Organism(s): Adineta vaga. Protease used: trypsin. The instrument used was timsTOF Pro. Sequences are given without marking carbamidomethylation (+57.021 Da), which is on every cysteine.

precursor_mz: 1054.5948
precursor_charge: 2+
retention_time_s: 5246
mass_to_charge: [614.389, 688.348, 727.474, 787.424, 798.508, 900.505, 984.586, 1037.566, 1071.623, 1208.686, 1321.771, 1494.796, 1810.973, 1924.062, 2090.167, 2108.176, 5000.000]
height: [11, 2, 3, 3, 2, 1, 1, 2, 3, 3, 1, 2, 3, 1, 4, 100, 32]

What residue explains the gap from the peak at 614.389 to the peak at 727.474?
The residue matching the gap of 113.085 is leucine or isoleucine (L/I), residue mass 113.084.

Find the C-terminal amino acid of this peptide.
K = lysine.

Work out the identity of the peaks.
614.39: y6, 727.47: y7, 798.51: y8, 984.59: y9, 1071.62: y10, 1208.69: y11, 1321.77: y12, 1810.97: y17, 1924.06: y18, 688.35: b7, 787.42: b8, 900.51: b9, 1037.57: b10, 1494.80: b14, 2108.18: parent

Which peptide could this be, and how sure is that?
ALITSSDVLHSWALPSLGLK 0.99

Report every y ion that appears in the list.
y6, y7, y8, y9, y10, y11, y12, y17 and y18.